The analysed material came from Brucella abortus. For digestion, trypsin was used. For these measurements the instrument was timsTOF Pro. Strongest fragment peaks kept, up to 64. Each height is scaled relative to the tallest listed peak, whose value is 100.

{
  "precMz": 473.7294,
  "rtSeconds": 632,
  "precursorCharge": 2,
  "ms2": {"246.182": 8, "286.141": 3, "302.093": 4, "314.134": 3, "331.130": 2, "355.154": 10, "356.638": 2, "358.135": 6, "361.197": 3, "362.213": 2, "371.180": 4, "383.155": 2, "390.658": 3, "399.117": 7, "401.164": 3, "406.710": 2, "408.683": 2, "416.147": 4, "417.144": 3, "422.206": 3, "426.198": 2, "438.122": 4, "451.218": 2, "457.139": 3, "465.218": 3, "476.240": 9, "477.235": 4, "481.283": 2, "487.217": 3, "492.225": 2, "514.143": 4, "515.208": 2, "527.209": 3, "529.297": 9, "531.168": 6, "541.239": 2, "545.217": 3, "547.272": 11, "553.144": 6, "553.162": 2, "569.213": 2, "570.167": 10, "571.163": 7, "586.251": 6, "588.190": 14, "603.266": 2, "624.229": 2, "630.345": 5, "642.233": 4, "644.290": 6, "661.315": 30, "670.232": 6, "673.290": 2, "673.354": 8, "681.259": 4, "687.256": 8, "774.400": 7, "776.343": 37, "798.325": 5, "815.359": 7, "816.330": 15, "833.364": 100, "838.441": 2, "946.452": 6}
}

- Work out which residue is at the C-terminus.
  That is lysine (K).

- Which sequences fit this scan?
  LGDNADDVK
Confidence: 99%

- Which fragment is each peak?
  246.182 [y2] | 286.141 [b3] | 358.135 [GDNA internal] | 383.155 [b4-17] | 401.164 [ADDV internal] | 465.218 [p-17(2+)] | 476.240 [y4] | 547.272 [y5] | 586.251 [b6] | 644.290 [y6-17] | 661.315 [y6] | 776.343 [y7] | 815.359 [y8-18] | 816.330 [y8-17] | 833.364 [y8] | 946.452 [p]